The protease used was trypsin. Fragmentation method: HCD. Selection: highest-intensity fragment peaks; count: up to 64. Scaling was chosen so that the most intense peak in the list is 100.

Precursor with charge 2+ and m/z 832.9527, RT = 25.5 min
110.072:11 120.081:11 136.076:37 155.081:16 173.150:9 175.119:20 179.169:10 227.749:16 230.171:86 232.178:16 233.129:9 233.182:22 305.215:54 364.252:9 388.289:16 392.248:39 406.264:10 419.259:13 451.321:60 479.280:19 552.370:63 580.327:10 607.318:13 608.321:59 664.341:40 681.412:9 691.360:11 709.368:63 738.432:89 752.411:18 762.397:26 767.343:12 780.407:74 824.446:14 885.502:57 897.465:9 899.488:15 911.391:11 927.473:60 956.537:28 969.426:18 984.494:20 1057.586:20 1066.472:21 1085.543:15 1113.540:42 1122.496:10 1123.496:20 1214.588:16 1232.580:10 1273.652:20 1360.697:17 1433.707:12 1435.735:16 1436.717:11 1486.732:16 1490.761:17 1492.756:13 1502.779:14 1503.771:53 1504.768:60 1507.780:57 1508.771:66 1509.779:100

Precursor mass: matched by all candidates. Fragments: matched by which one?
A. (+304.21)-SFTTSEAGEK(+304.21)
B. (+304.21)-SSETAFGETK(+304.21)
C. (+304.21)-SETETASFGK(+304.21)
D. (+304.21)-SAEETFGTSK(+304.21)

B; (+304.21)-SSETAFGETK(+304.21). b and y ions with a match: 5 for A, 17 for B, 4 for C and 4 for D.

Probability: 99%
Assigned peaks: y1 (451.321); y2 (552.370); y3 (681.412); y4 (738.432); y5 (885.502); y6 (956.537); y7 (1057.586); y9 (1273.652); b1 (392.248); b2 (479.280); b3 (608.321); b4 (709.368); b5 (780.407); b6 (927.473); b7 (984.494); b8 (1113.540); b9 (1214.588); b4-H2O (691.360); b5-H2O (762.397); a1 (364.252); a3 (580.327); a5 (752.411); a8 (1085.543); prec-NH3(2+) (824.446); imm(F) (120.081); cleaved tag (305.215)
Further peaks fit a co-eluting peptide: (+304.21)-NMGGPYGGGNYGPGGSGGSGGYGGR [z=3] - y1 (175.119); b3 (607.318); b4 (664.341); y9 (767.343); y14 (1122.496)